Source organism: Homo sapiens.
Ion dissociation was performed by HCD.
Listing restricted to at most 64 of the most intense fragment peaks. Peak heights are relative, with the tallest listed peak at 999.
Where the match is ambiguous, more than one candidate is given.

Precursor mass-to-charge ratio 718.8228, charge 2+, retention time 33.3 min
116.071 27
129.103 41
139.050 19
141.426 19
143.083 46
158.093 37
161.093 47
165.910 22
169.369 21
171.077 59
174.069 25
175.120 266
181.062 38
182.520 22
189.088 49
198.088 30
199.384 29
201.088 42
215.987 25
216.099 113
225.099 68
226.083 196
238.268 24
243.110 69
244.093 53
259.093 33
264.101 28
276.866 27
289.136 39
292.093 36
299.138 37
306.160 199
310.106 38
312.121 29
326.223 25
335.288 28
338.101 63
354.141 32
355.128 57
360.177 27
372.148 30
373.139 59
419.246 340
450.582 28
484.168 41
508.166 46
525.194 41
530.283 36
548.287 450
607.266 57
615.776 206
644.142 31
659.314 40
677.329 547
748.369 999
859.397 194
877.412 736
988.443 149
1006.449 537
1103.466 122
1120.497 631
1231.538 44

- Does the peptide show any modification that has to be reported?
  No modification to report.

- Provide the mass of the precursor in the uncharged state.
  1435.631 Da, which is the difference m/z − 1.00728 multiplied by 2.

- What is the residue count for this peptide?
  The peptide is 12 residues long.

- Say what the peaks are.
  158.093 (y1-NH3); 161.093 (a2); 171.077 (b2-H2O); 175.120 (y1); 189.088 (b2); 198.088 (internal-SQ-H2O); 201.088 (internal-EA); 216.099 (internal-SQ); 226.083 (internal-NE-H2O); 243.110 (internal-QN); 244.093 (internal-NE); 259.093 (internal-EE); 289.136 (y2-NH3); 299.138 (b3-H2O); 306.160 (y2); 355.128 (internal-NEE-H2O); 373.139 (internal-NEE); 419.246 (y3); 530.283 (y4-H2O); 548.287 (y4); 615.776 (y10-H2O²⁺); 659.314 (y5-H2O); 677.329 (y5); 748.369 (y6); 859.397 (y7-H2O); 877.412 (y7); 988.443 (y8-H2O); 1006.449 (y8); 1103.466 (y9-NH3); 1120.497 (y9); 1231.538 (y10-NH3)

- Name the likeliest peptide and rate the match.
  TSQNEEAEELMR
Confidence: almost certain
Runners-up: n/a